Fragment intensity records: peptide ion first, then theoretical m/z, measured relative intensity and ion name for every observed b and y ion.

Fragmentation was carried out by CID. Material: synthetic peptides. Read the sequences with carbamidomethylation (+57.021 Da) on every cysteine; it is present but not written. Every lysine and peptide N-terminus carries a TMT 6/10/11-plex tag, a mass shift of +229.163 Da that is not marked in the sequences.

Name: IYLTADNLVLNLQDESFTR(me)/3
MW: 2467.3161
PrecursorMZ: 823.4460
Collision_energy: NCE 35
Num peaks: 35
290.182 78 y2
327.166 20 y5++
343.254 118 b1
437.251 118 y3
448.709 39 y7++
505.251 59 y8++
506.318 137 b2
524.283 216 y4
562.273 78 y9++
618.815 137 y10++
619.402 196 b3
653.325 157 y5
668.349 118 y11++
720.449 176 b4
724.891 98 y12++
768.352 411 y6
781.912 216 y13++
791.486 999 b5
839.426 39 y14++
874.944 59 y15++
896.411 588 y7
906.513 118 b6
925.468 59 y16++
982.010 39 y17++
1009.495 176 y8
1020.556 274 b7
1063.542 98 y18++
1123.538 392 y9
1133.640 235 b8
1232.709 274 b9
1236.622 216 y10
1335.690 39 y11
1345.793 157 b10
1459.836 39 b11
1572.920 20 b12

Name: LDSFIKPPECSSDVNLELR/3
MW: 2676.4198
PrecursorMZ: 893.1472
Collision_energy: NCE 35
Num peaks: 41
288.203 130 y2
343.254 70 b1
417.246 20 y3
458.281 350 b2
473.254 20 y8++
516.770 10 y9++
530.330 20 y4
545.313 60 b3
581.865 999 b6++
596.785 10 y10++
630.392 70 b7++
644.373 20 y5
692.382 110 b4
709.833 30 y12++
743.441 789 y6
758.359 450 y13++
805.466 190 b5
823.455 70 b10++
858.468 10 y7
866.971 50 b11++
910.487 10 b12++
936.988 110 y14++
945.500 30 y8
968.000 789 b13++
993.530 80 y15++
1017.535 90 b14++
1032.532 80 y9
1067.064 110 y16++
1074.556 150 b15++
1110.580 400 y17++
1131.098 60 b16++
1162.724 310 b6
1168.094 210 y18++
1192.563 130 y10
1195.619 500 b17++
1252.161 130 b18++
1259.776 70 b7
1321.605 20 y11
1418.658 100 y12
1485.872 20 b9
1515.711 490 y13

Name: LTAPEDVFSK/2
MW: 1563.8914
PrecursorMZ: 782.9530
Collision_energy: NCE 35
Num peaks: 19
343.254 340 b1
376.276 120 y1
444.302 470 b2
463.308 220 y2
515.339 619 b3
610.376 250 y3
611.829 70 y9++
612.392 20 b4
709.445 829 y4
741.434 120 b5
824.472 160 y5
856.461 729 b6
953.514 30 y6
955.530 120 b7
1050.567 999 y7
1102.598 100 b8
1121.604 250 y8
1189.630 50 b9
1222.652 380 y9

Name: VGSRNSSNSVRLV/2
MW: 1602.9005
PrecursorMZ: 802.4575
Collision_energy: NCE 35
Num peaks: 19
329.239 69 b1
387.271 34 y3
415.738 34 b6++
473.292 34 b3
486.340 69 y4
516.275 34 b8++
559.791 103 b9++
573.372 103 y5
609.831 138 y11++
629.393 69 b4
638.342 34 y12++
687.415 999 y6
743.436 207 b5
774.447 69 y7
861.479 103 y8
975.522 172 y9
1031.543 34 b8
1217.644 69 b10
1218.655 69 y11

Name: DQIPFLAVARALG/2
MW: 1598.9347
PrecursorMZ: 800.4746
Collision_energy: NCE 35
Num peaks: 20
345.197 170 b1
416.262 30 y4
473.256 380 b2
487.299 30 y5
507.808 60 y10++
586.367 370 y6
657.404 100 y7
670.898 240 b10++
683.393 30 b4
706.417 120 b11++
762.959 190 b12++
770.488 40 y8
830.461 110 b5
917.557 30 y9
943.545 70 b6
1014.609 999 y10
1113.651 50 b8
1127.693 100 y11
1184.688 30 b9
1255.752 140 y12

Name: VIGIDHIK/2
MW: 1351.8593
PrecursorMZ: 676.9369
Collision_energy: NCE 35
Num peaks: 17
329.239 240 b1
376.276 340 y1
432.761 10 b6++
442.323 160 b2
456.279 10 y6++
489.360 200 y2
499.344 130 b3
512.821 70 y7++
612.428 140 b4
626.419 999 y3
727.455 939 b5
741.446 160 y4
854.530 50 y5
864.514 200 b6
911.551 250 y6
977.598 160 b7
1024.635 300 y7

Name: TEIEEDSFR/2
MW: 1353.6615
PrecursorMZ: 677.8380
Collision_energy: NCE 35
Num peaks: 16
322.187 20 y2
331.218 50 b1
391.669 20 y6++
409.219 869 y3
460.260 210 b2
524.246 190 y4
573.345 140 b3
653.289 190 y5
702.387 300 b4
782.332 60 y6
831.430 230 b5
895.416 180 y7
946.457 999 b6
1024.458 80 y8
1033.489 130 b7
1180.557 70 b8

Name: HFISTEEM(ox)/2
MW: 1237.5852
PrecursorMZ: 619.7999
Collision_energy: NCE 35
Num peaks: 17
295.096 150 y2
357.710 10 b4++
367.229 100 b1
408.234 20 b5++
424.138 30 y3
472.756 200 b6++
514.298 240 b2
525.186 100 y4
537.277 999 b7++
612.218 150 y5
627.382 420 b3
714.414 210 b4
725.302 70 y6
815.461 160 b5
872.371 50 y7
944.504 519 b6
1073.547 509 b7

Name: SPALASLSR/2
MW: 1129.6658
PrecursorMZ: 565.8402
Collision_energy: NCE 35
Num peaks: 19
175.119 100 y1
231.637 10 y4++
262.151 10 y2
317.202 360 b1
323.698 10 y6++
359.216 10 y7++
375.235 10 y3
407.743 20 y8++
462.267 50 y4
485.292 100 b3
533.304 140 y5
598.376 180 b4
646.388 50 y6
669.413 170 b5
717.425 30 y7
756.445 170 b6
814.478 999 y8
869.529 140 b7
956.561 240 b8

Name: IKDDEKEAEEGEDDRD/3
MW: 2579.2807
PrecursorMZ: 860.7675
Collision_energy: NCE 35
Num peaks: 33
290.146 120 y2
343.254 10 b1
405.173 220 y3
408.273 30 b3++
465.787 70 b4++
520.200 40 y4
530.308 20 b5++
582.718 10 y10++
649.242 30 y5
700.512 50 b2
706.264 120 y6
708.937 60 b6++
761.347 110 y11++
773.458 260 b7++
808.977 150 b8++
815.539 290 b3
825.868 420 y12++
835.306 110 y7
873.498 170 b9++
883.382 220 y13++
930.566 320 b4
938.019 240 b10++
940.895 20 y14++
964.349 20 y8
966.530 30 b11++
1031.051 100 b12++
1035.386 70 y9
1059.609 50 b5
1088.565 999 b13++
1119.524 40 y15++
1146.078 200 b14++
1164.429 20 y10
1650.729 10 y12

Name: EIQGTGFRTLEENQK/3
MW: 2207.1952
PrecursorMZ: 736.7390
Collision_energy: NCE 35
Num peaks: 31
359.213 230 b1
376.276 140 y1
472.297 150 b2
504.334 90 y2
545.801 40 y7++
559.811 190 b8++
600.355 180 b3
610.335 60 b9++
618.377 290 y3
623.851 40 y8++
657.377 80 b4
666.877 140 b10++
697.385 30 y9++
725.896 40 y10++
747.420 270 y4
758.425 90 b5
776.420 50 y11++
795.920 220 b12++
804.931 260 y12++
815.446 120 b6
852.941 100 b13++
868.960 220 y13++
876.462 170 y5
916.971 160 b14++
925.502 999 y14++
962.514 90 b7
989.547 330 y6
1090.594 150 y7
1332.747 10 b10
1461.790 20 b11
1590.833 20 b12